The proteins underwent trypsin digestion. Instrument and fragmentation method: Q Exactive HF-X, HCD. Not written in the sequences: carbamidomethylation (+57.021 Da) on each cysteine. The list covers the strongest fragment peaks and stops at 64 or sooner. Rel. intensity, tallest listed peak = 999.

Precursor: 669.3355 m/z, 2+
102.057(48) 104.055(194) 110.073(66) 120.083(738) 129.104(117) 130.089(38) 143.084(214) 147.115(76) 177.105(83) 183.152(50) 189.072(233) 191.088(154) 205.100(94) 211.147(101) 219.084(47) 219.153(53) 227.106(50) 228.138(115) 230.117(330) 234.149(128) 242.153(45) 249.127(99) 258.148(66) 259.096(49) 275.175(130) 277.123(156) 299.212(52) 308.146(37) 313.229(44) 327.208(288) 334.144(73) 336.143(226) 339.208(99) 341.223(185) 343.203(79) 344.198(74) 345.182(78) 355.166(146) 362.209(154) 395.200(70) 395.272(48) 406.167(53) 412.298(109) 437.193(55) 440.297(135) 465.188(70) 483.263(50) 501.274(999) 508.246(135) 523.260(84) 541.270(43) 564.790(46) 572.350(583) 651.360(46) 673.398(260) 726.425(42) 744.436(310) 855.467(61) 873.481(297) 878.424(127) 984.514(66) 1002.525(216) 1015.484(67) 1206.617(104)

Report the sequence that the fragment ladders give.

Precursor m/z 669.3355, charge 2+, neutral mass 1336.656 Da.

Here is the y series, read from the C-terminus and starting from water plus a proton (19.018):
y1 147.115: +128.097 = K
y2 234.149: +87.034 = S
y3 362.209: +128.060 = Q
y5 572.350: +210.141 = a gap that fits L/I + P (order open)
y6 673.398: +101.048 = T
y7 744.436: +71.038 = A
y8 873.481: +129.045 = E
y9 1002.525: +129.044 = E
y11 1206.617: +204.092 = a gap that fits F + G (order open)
Beyond the last y ion, up to the whole peptide (MH+): 131.05 = M

The b series goes from the N-terminus, and its starting value is a proton (1.007):
b2 189.072: +188.065 = a gap that fits G + M, or S + T (order open)
b3 336.143: +147.071 = F
b4 465.188: +129.045 = E

Joining the ladders at b 189.072 and y 1206.617: 57.02 = G

These steps get as far as MGFEEAT<gap 210.141>QSK, leaving the gaps open.

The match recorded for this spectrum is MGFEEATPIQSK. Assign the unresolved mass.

- PI: calculated 210.137, observed 210.141
The peptide's calculated mass is 1336.633 Da.

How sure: 99%
Marked peaks:
* 102.057 = E immonium
* 104.055 = M immonium
* 120.083 = F immonium
* 129.104 = y1-H2O
* 130.089 = y1-NH3
* 147.115 = y1
* 177.105 = internal-GF-CO
* 183.152 = internal-PI-CO
* 189.072 = b2
* 205.100 = internal-GF
* 211.147 = internal-PI
* 234.149 = y2
* 242.153 = internal-IQ
* 249.127 = internal-FE-CO
* 259.096 = internal-EE
* 277.123 = internal-FE
* 308.146 = a3
* 334.144 = internal-GFE
* 336.143 = b3
* 339.208 = internal-PIQ
* 344.198 = y3-H2O
* 345.182 = y3-NH3
* 362.209 = y3
* 406.167 = internal-FEE
* 437.193 = a4
* 465.188 = b4
* 572.350 = y5
* 673.398 = y6
* 726.425 = y7-H2O
* 744.436 = y7
* 855.467 = y8-H2O
* 873.481 = y8
* 984.514 = y9-H2O
* 1002.525 = y9
* 1206.617 = y11